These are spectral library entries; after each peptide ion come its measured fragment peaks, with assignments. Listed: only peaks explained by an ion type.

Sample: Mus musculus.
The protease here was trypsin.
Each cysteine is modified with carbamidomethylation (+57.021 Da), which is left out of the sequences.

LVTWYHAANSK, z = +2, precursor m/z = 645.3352
{110.072, 29} "immonium H"
{129.102, 27} "y1-H2O"
{130.086, 8} "y1-NH3"
{136.076, 26} "immonium Y"
{147.113, 17} "y1"
{159.092, 27} "immonium W"
{173.128, 9} "VT-CO internal"
{185.165, 100} "a2"
{201.123, 11} "VT internal"
{209.104, 6} "HA internal"
{213.160, 47} "b2"
{234.145, 15} "y2"
{260.139, 24} "TW-CO internal"
{288.135, 26} "TW internal"
{296.197, 9} "b3-H2O"
{301.129, 8} "YH internal"
{314.162, 6} "y6 2+"
{314.207, 16} "b3"
{348.189, 14} "y3"
{372.164, 6} "YHA internal"
{394.183, 6} "HAAN internal"
{395.696, 9} "y7 2+"
{419.226, 16} "y4"
{488.730, 16} "y8 2+"
{490.262, 40} "y5"
{530.252, 7} "y9-H2O 2+"
{539.258, 38} "y9 2+"
{588.256, 9} "TWYH internal"
{588.793, 8} "y10 2+"
{609.312, 7} "y6-H2O"
{627.321, 60} "y6"
{773.357, 7} "y7-NH3"
{790.383, 59} "y7"
{976.464, 23} "y8"
{1060.489, 7} "y9-NH3"
{1077.510, 60} "y9"
Est. probability: 99%